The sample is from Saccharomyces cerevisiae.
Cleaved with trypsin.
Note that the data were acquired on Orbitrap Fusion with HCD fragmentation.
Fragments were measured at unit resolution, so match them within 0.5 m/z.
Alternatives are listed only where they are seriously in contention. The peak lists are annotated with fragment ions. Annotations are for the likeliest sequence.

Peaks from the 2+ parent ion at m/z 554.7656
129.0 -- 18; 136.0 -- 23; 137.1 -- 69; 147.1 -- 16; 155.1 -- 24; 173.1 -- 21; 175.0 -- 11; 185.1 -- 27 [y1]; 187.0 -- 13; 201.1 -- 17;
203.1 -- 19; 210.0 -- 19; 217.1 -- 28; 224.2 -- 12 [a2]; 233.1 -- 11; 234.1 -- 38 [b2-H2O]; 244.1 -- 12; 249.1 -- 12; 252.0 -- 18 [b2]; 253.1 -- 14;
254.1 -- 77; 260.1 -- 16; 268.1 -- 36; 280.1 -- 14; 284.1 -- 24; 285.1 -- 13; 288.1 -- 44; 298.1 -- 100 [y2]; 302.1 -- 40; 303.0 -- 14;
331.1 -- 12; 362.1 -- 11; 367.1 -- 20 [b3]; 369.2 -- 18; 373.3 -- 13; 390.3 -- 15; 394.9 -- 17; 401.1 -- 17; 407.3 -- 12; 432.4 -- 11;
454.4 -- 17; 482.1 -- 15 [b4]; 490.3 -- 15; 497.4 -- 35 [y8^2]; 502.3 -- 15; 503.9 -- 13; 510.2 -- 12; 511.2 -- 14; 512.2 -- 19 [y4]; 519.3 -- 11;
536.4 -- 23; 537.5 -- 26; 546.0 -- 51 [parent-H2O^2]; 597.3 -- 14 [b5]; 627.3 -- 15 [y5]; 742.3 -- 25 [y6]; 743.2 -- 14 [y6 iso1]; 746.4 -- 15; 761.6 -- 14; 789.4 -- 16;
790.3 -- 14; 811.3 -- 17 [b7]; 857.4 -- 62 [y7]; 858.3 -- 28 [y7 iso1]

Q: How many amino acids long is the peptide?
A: 9 residues long.

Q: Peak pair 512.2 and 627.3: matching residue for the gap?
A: For a gap of 115.1, the match is aspartate (D), with residue mass 115.0.

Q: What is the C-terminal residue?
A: R, arginine.

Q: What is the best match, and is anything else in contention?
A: DK(+8.01)DDDVDLR(+10.01)
Estimated confidence: very strong, 99%